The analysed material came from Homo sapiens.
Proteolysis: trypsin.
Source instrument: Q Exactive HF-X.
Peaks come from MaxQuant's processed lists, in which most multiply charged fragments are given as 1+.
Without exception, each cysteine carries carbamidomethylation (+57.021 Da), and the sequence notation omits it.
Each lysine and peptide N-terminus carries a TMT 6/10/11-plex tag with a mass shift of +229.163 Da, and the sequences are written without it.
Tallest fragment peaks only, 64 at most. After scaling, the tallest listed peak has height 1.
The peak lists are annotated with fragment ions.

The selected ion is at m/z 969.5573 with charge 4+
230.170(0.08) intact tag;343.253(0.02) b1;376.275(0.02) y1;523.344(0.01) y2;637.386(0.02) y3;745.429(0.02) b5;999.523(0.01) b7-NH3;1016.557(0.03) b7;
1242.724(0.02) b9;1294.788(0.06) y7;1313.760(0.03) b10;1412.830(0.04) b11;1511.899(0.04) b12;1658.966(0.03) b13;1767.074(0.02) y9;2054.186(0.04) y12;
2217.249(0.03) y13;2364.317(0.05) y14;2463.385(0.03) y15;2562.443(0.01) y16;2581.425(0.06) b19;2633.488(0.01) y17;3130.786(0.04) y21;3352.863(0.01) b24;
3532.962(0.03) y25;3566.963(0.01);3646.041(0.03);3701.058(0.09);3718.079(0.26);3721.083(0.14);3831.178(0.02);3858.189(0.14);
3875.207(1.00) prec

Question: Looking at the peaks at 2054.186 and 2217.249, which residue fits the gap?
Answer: Observed difference: 163.063. Matching residue: tyrosine (Y). Residue mass: 163.063.

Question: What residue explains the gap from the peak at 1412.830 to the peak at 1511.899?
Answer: The residue mass of valine (V) is 99.068, which matches the gap of 99.069.

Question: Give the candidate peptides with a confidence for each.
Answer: IISSDRDLLAVVFYGTEKDKNSVNFK, probability 99%

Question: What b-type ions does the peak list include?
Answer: b1, b5, b7, b9, b10, b11, b12, b13, b19 and b24.

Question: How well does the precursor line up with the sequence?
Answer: The expected m/z is 969.5577, making the error -0.4 ppm.

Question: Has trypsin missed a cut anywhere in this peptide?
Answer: 3, located after R6, K18 and K20.

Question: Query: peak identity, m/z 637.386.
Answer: The annotation at m/z 637.386 is y3, which stands for the last 3 residues (NFK), charge 1+.